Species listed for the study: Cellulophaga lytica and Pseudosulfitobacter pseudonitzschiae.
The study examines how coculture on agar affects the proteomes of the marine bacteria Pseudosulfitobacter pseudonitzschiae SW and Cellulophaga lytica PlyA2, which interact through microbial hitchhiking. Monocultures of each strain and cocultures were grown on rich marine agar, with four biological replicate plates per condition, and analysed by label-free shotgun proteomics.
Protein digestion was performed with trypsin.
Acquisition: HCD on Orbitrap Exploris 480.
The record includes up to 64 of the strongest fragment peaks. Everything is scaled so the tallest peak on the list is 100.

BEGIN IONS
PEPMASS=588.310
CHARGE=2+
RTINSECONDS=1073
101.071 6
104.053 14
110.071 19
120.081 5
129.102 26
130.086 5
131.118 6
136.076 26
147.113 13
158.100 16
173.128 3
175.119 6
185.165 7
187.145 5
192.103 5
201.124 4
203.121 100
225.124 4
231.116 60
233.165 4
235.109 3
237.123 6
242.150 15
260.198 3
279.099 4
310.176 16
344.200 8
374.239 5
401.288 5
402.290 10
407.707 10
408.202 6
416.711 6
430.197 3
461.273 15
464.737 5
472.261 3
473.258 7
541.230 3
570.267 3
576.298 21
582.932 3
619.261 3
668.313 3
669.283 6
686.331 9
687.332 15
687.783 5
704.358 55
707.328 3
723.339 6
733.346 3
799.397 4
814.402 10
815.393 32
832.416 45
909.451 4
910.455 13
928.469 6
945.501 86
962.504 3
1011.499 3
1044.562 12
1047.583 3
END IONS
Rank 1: MVLQQDSNIK
Certainty: near certain
Alternative assignments: n/a
Mods: none | Calculated mass: 1174.6016 Da | Matched intensity: 72% | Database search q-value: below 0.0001 | Protein match: Riboflavin biosynthesis protein (Celly_1769, F0RBH1) | Residues: 59-68 | Observed mass: 1174.605 Da
Peak labels: immonium Q (101.071) | immonium M (104.053) | y1-H2O+ (129.102) | y1-NH3+ (130.086) | y1+ (147.113) | a2+ (203.121) | b2+ (231.116) | int. LQ (242.150) | y2+ (260.198) | b3+ (344.200) | y3+ (374.239) | y7-H2O++ (407.707) | y7-NH3++ (408.202) | y7++ (416.711) | int. DSNI (430.197) | y4+ (461.273) | y8-NH3++ (464.737) | b4+ (472.261) | y8++ (473.258) | y5+ (576.298) | y6-NH3+ (687.332) | y6+ (704.358) | y7-H2O+ (814.402) | y7-NH3+ (815.393) | y7+ (832.416) | y8-NH3+ (928.469) | y8+ (945.501) | b9-H2O+ (1011.499) | y9+ (1044.562)